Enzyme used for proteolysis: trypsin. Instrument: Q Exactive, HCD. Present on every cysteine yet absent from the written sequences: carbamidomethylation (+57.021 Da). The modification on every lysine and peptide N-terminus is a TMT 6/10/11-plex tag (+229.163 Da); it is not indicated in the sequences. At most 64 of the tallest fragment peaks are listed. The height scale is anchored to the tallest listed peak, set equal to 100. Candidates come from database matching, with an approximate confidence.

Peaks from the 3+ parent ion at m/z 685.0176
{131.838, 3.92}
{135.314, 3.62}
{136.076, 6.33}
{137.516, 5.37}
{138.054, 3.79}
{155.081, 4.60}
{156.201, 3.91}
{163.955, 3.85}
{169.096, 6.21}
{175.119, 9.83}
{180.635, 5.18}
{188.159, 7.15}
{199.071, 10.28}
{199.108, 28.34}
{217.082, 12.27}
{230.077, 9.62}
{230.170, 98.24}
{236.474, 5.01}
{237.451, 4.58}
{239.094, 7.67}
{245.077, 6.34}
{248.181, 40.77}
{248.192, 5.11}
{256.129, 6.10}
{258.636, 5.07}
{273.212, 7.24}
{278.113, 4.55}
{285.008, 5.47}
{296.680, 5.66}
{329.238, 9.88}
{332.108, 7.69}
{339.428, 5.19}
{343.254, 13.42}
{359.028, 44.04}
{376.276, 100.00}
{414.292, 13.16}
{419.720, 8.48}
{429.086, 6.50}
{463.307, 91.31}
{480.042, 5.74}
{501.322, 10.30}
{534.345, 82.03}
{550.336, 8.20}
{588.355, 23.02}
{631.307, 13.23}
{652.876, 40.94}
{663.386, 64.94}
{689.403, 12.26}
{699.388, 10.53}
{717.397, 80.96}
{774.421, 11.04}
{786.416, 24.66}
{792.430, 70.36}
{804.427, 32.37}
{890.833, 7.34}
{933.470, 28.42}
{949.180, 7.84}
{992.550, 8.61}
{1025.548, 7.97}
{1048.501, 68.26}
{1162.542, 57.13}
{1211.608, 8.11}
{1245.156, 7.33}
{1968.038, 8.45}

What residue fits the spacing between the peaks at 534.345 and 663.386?
The gap amounts to 129.041; the matching residue is glutamate (E) at residue mass 129.043.

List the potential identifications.
LASSESEDNVEEASK - 0.99

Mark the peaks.
y1 = 376.276 | y2 = 463.307 | y3 = 534.345 | y4 = 663.386 | y5 = 792.430 | b1 = 343.254 | b2 = 414.292 | b3 = 501.322 | b4 = 588.355 | b5 = 717.397 | b6 = 804.427 | b7 = 933.470 | b8 = 1048.501 | b9 = 1162.542 | y5-18 = 774.421 | b5-18 = 699.388 | b6-18 = 786.416 | a5 = 689.403 | int SE-18 = 199.071 | int SE = 217.082 | int DN = 230.077 | int ED = 245.077 | int SED = 332.108 | intact tag = 230.170